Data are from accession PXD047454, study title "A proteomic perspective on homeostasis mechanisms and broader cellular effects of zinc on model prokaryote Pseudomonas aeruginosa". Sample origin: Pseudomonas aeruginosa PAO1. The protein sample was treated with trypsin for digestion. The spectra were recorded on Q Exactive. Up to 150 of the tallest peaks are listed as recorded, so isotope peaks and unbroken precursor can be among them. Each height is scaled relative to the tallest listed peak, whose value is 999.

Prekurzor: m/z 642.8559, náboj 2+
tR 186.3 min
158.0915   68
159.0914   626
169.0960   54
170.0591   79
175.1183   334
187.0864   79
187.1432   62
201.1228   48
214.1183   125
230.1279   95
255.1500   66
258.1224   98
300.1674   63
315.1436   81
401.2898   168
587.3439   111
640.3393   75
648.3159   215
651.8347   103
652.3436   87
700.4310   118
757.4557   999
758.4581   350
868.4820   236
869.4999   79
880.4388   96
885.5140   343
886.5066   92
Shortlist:
1. AAAWQGLADLLR: 99%
Molecular formula: C58H93N17O16
Error: -1.1 ppm
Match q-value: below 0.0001
Protein: Probable transcriptional regulator (PA1760, Q9I2X9)
Protein positions: 814-825
Taxon: Pseudomonas aeruginosa
Residues whose order the peaks leave open: A8-D9
Annotation: 175.1183 (y1), 401.2898 (y3), 587.3439 (y5), 700.4310 (y6), 757.4557 (y7), 885.5140 (y8), 214.1183 (b3), 158.0915 (y1-NH3), 868.4820 (y8-NH3), 230.1279 (internal-AW-CO), 258.1224 (internal-AW), 315.1436 (internal-WQ), 159.0914 (imm(W)), 758.4581 (y7 isotope)